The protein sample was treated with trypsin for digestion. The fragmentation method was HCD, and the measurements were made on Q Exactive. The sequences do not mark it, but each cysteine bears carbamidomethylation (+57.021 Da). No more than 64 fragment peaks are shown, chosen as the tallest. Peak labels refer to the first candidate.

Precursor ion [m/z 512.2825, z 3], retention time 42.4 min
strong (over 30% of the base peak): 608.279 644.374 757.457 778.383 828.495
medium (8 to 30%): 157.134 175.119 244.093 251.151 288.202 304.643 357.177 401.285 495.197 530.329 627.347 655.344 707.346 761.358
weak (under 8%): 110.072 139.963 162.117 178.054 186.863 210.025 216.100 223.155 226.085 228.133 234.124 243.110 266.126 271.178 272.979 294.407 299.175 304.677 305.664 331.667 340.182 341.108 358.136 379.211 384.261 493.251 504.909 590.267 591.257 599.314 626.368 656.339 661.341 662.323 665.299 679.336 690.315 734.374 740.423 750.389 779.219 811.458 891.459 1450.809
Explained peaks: 175.119 -> y1+ +R, 288.202 -> y2+ +I, 401.285 -> y3+ +L, 530.329 -> y4+ +E, 644.374 -> y5+ +N, 757.457 -> y6+ +I, 828.495 -> y7+ +A, 251.151 -> b2+ +LH, 379.211 -> b3+ +Q, 493.251 -> b4+ +N, 608.279 -> b5+ +D, 304.643 -> b5++, 707.346 -> b6+ +V, 778.383 -> b7+ +A, 891.459 -> b8+ +I, 271.178 -> y2-NH3+, 384.261 -> y3-NH3+, 626.368 -> y5-H2O+, 627.347 -> y5-NH3+, 740.423 -> y6-NH3+, 811.458 -> y7-NH3+, 590.267 -> b5-H2O+, 591.257 -> b5-NH3+, 690.315 -> b6-NH3+, 761.358 -> b7-NH3+, 223.155 -> a2+, 750.389 -> a7+, 216.100 -> internal-NE-CO, 226.085 -> internal-NE-H2O, 228.133 -> internal-IN, 243.110 -> internal-QN, 244.093 -> internal-NE, 266.126 -> internal-HQ, 357.177 -> internal-INE, 358.136 -> internal-QND, 495.197 -> internal-HQND, 110.072 -> immonium H
Proposed peptide: LHQNDVAINELIR
Certainty: high
PTMs: none | Formula: C66H111N21O21 | Cleavages seen: 11 of 12 | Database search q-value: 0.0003 | Observed mass: 1533.826 Da | Order taken from the database: L1-H2